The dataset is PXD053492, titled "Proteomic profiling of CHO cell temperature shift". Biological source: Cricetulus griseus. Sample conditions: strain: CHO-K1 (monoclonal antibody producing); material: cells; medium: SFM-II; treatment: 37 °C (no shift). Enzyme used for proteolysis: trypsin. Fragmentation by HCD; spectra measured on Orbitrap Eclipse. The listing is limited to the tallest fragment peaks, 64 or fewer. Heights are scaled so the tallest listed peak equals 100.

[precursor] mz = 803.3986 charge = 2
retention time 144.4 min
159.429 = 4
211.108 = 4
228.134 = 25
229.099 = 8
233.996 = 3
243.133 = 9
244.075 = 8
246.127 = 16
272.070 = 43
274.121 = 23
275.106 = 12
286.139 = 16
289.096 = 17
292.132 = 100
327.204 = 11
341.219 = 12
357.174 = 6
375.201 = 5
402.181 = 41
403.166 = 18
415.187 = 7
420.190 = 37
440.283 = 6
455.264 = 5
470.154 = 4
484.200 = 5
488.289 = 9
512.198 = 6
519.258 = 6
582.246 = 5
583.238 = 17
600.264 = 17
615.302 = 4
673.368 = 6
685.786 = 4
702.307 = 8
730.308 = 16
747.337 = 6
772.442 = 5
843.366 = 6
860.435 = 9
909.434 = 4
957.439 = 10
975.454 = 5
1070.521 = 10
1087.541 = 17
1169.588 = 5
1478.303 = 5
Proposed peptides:
- GDLENAFLNLVQC(cam)I: 99%
Modifications: carbamidomethylation on C13
Chemical formula: C70H112N18O23S
Source protein: Annexin (Anxa2, A0A8C2QG32)
Protein's organism: Cricetulus griseus
Fragment assignments:
159.429 = 4 <unassigned>
211.108 = 4 <unassigned>
228.134 = 25 <int(LN)>
229.099 = 8 <unassigned>
233.996 = 3 <unassigned>
243.133 = 9 <int(LE)>
244.075 = 8 <unassigned>
246.127 = 16 <unassigned>
272.070 = 43 <unassigned>
274.121 = 23 <y2-H2O>
275.106 = 12 <unassigned>
286.139 = 16 <b3>
289.096 = 17 <int(QC(cam))>
292.132 = 100 <y2>
327.204 = 11 <int(NLV)>
341.219 = 12 <int(LNL)>
357.174 = 6 <int(LEN)>
375.201 = 5 <int(FLN)>
402.181 = 41 <y3-H2O>
403.166 = 18 <y3-NH3>
415.187 = 7 <b4>
420.190 = 37 <y3>
440.283 = 6 <unassigned>
455.264 = 5 <int(NLVQ)>
470.154 = 4 <unassigned>
484.200 = 5 <unassigned>
488.289 = 9 <int(FLNL)>
512.198 = 6 <b5-NH3>
519.258 = 6 <y4>
582.246 = 5 <b6-H2O>
583.238 = 17 <b6-NH3>
600.264 = 17 <b6>
615.302 = 4 <unassigned>
673.368 = 6 <unassigned>
685.786 = 4 <unassigned>
702.307 = 8 <unassigned>
730.308 = 16 <b7-NH3>
747.337 = 6 <b7>
772.442 = 5 <unassigned>
843.366 = 6 <unassigned>
860.435 = 9 <unassigned>
909.434 = 4 <unassigned>
957.439 = 10 <b9-NH3>
975.454 = 5 <unassigned>
1070.521 = 10 <b10-NH3>
1087.541 = 17 <b10>
1169.588 = 5 <b11-NH3>
1478.303 = 5 <unassigned>